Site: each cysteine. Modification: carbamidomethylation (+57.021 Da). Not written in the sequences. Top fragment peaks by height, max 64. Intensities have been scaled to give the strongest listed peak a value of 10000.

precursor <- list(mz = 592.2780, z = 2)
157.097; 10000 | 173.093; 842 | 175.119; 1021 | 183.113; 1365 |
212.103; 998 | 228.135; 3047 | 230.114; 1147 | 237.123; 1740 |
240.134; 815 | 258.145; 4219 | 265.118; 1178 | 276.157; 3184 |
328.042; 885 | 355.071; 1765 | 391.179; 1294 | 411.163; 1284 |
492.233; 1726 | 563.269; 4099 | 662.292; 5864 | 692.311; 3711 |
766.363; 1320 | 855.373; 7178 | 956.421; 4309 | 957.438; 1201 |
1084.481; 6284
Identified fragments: y2 +EK 276.157, y3 +D 391.179, y4 +T 492.233, y5 +A 563.269, y6 +E 692.311, y7 +Y 855.373, y8 +T 956.421, y10 +GA 1084.481, b2 +VG 157.097, b3 +A 228.135, y2-H2O 258.145, int AT 173.093, int GAT-H2O 212.103, int GAT 230.114, int TY-CO 237.123, int TY 265.118
Proposed sequence: VGATYEATDEK
Posterior probability: 0.99
Elemental formula: C50H78N12O21
Calculated monoisotopic mass: 1182.5404 Da
Precursor neutral mass: 1182.541 Da
Order not shown by the fragments: E10-K11

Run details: Organisms in this study: Alteromonas macleodii and Ruegeria pomeroyi DSS-3. Sample conditions: strain: DSS-3; material: cells; medium: acetate. Proteolysis was carried out with trypsin. Spectra from Orbitrap Fusion.